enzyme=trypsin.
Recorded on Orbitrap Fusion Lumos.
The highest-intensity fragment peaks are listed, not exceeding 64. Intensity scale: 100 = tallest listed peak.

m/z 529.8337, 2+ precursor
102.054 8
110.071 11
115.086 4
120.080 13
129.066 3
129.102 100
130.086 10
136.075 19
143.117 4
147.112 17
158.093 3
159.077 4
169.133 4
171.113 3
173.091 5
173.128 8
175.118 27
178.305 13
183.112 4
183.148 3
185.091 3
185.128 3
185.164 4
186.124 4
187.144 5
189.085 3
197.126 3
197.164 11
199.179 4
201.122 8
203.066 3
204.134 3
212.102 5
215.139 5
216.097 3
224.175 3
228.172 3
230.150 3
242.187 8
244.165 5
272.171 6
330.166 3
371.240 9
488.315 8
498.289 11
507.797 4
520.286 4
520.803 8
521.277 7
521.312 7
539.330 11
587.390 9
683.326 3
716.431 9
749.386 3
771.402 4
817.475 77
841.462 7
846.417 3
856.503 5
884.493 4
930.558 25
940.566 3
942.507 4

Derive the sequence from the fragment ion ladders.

For precursor m/z 529.8337 and charge 2+: neutral mass 1057.653 Da.

For the y series, read from the C-terminus and start from water plus a proton (19.018):
y1 175.118: +156.100 = R
y? 488.315: +313.197 = residues not identified by this step
y? 587.390: +99.075 = V
y? 716.431: +129.041 = E
y? 817.475: +101.044 = T
y? 930.558: +113.083 = L/I
Beyond the last y ion, up to the whole peptide (MH+): 128.10 = K

What the steps support is KLTEV[313.197]R; they leave the rest open. Mass does not tell L from I, so L stands for either.

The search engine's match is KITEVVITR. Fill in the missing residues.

- VIT: calculated 313.200, observed 313.197
Peptide mass: 1057.650 Da (calculated).

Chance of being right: 0.99
Identified fragments:
immonium E 102.054
y1-NH3 158.093
y1 175.118
b2-H2O 224.175
b2 242.187
internal-TEV 330.166
y3-H2O 371.240
y4 488.315
p-NH3^2 521.312
y5 587.390
y6 716.431
y7 817.475
y8 930.558